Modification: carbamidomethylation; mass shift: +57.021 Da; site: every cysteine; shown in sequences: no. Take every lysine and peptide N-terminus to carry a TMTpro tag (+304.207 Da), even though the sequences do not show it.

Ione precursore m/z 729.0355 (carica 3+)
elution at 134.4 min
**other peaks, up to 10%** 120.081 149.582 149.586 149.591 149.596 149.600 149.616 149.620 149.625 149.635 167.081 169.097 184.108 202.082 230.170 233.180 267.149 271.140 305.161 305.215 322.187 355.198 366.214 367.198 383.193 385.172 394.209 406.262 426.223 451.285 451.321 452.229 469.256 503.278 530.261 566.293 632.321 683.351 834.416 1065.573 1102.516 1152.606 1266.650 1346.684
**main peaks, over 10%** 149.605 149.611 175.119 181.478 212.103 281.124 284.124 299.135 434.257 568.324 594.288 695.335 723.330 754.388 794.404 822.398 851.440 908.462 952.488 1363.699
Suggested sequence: ECEVPNSLTPADVFFR - confident
Mass error: +0.0 ppm; Bond coverage: 15 of 15; Species: Mus musculus; Order taken from the database: none
What each peak is: [(120.081, "immonium F"), (169.097, "PA internal"), (175.119, "y(1)"), (184.108, "PN-CO internal"), (202.082, "NS internal"), (212.103, "PN internal"), (281.124, "PNS-H2O internal"), (284.124, "PAD internal"), (299.135, "PNS internal"), (305.161, "y(2)-NH3"), (305.215, "cleaved tag"), (322.187, "y(2)"), (383.193, "PADV internal"), (385.172, "TPAD internal"), (394.209, "VFF internal"), (406.262, "a(1)"), (426.223, "y(7) 2+"), (434.257, "b(1)"), (452.229, "y(3)-NH3"), (469.256, "y(3)"), (530.261, "PADVF internal"), (566.293, "a(2)"), (568.324, "y(4)"), (594.288, "b(2)"), (683.351, "y(5)"), (695.335, "a(3)"), (723.330, "b(3)"), (754.388, "y(6)"), (794.404, "a(4)"), (822.398, "b(4)"), (834.416, "y(7)-NH3"), (851.440, "y(7)"), (952.488, "y(8)"), (1065.573, "y(9)"), (1102.516, "b(7)-H2O"), (1152.606, "y(10)"), (1266.650, "y(11)"), (1346.684, "y(12)-NH3"), (1363.699, "y(12)")]

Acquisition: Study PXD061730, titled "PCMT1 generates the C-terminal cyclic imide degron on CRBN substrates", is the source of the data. The study covers Homo sapiens and Mus musculus. The sample: run type: fraction series; material: hippocampus; tmt channels: wild type and Crbn knockout mice (4 each); fraction: 7. The digestion used trypsin. Mass spectrometer: Orbitrap Eclipse. Fragmentation method: HCD.